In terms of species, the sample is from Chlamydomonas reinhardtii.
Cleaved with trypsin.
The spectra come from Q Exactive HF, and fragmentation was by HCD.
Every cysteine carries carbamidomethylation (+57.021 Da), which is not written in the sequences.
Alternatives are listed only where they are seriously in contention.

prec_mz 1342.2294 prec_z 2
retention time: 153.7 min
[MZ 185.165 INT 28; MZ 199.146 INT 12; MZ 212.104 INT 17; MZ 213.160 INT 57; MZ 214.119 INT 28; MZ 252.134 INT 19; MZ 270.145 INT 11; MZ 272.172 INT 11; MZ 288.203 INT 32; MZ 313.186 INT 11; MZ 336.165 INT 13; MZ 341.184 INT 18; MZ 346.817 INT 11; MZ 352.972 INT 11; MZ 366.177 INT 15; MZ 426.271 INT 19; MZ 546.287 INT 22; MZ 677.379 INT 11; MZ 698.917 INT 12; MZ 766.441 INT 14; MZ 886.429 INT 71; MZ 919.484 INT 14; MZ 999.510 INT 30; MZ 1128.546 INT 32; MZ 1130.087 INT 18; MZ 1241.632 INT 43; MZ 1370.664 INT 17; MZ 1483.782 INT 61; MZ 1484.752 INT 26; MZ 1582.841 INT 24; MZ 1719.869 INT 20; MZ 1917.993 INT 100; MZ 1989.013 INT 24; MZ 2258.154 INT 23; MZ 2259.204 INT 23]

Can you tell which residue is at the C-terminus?
That is arginine (R).

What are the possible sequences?
1. LVVNPATAPTHVLELELPGGEEELR: 0.99

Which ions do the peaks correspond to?
1917.993 = y17, 886.429 = y8, 1483.782 = y13, 213.160 = b2, 1241.632 = y11, 288.203 = y2, 1128.546 = y10, 999.510 = y9, 185.165 = a2, 214.119 = VN internal, 1989.013 = y18, 1582.841 = y14, 2258.154 = y21, 546.287 = y4, 1719.869 = y15, 426.271 = b4, 252.134 = PAT-H2O internal, 341.184 = PATA internal, 212.104 = NP internal, 1370.664 = y12, 766.441 = b8, 336.165 = PTH internal, 199.146 = VV internal, 270.145 = PAT internal, 313.186 = VVN internal

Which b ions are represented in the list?
b2, b4 and b8.

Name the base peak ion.
m/z 1917.993: y17, the last 17 residues (PTHVLELELPGGEEELR), charge 1+.